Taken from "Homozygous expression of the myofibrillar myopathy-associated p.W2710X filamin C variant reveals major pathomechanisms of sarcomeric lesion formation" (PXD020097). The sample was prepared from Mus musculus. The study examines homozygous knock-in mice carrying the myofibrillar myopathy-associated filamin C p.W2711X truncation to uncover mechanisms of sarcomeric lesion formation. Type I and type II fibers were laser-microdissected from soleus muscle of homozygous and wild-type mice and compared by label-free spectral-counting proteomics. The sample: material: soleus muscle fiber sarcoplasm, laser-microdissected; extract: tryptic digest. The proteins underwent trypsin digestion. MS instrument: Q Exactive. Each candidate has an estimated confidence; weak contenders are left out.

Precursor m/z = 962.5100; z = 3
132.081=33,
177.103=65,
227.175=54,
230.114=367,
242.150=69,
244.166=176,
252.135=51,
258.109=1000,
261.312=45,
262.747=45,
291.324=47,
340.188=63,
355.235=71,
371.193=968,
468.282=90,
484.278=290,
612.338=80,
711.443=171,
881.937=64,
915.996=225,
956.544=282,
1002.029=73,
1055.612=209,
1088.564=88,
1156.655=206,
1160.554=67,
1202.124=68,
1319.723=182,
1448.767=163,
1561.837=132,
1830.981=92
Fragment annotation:
227.175  internal-LI
230.114  a2
242.150  internal-IQ
244.166  y2
258.109  b2
340.188  internal-PEL
355.235  y3-NH3
371.193  b3
468.282  internal-PELK
484.278  b4
612.338  b5
711.443  y6
915.996  y17^2
956.544  y9
1002.029  y19^2
1055.612  y10
1156.655  y11
1319.723  y12
1448.767  y13
1561.837  y14
1830.981  y17
Ranking:
#1 [Carbamidomethyl]-AELIQVTAGDPATLEYTVSGTPELKPK (confidence 0.70)